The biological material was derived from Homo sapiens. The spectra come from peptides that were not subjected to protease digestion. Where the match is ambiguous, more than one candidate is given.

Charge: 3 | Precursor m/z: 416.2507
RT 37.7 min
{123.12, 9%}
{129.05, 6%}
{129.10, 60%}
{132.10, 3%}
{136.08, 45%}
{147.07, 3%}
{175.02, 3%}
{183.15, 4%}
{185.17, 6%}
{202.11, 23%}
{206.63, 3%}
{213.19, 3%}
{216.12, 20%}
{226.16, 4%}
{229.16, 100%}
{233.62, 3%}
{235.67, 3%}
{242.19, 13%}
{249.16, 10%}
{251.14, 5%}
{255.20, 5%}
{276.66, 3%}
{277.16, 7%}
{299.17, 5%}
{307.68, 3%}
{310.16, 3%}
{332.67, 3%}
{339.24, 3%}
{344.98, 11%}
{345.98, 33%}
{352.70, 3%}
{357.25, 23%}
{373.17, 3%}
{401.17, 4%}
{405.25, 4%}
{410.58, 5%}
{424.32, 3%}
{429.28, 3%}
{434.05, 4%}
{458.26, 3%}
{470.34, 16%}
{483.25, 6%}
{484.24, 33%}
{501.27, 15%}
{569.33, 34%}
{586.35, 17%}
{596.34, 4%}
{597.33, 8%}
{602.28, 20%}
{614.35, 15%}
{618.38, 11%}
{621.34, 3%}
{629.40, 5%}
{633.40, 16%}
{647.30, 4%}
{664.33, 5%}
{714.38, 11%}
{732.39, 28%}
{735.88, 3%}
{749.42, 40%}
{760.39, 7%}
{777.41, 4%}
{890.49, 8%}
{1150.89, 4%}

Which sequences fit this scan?
KKEDLYLKPI (confidence 99%)

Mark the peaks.
129.10 b2++, 132.10 y1, 136.08 imm Y, 226.16 int. KP, 229.16 y2, 235.67 y4++, 242.19 int. LK, 249.16 int. LY-CO, 251.14 b4++, 277.16 int. LY, 299.17 b5-NH3++, 307.68 b5++, 339.24 y3-H2O, 357.25 y3, 373.17 int. KED, 405.25 int. YLK, 410.58 p-NH3+++, 470.34 y4, 483.25 b4-H2O, 484.24 b4-NH3, 501.27 b4, 586.35 a5, 596.34 b5-H2O, 597.33 b5-NH3, 614.35 b5, 633.40 y5, 749.42 a6, 760.39 b6-NH3, 777.41 b6, 890.49 b7

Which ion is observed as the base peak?
At m/z 229.16: y2, corresponding to the last 2 residues (PI), charge 1+.

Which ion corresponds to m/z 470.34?
m/z 470.34 is identified as y4, representing the last 4 residues (LKPI), charge 1+.

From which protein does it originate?
Elongation factor 2 (EEF2, P13639), residues 438 to 447.

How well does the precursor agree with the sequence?
The m/z should be 416.2517 in theory, so the error is -2.4 ppm.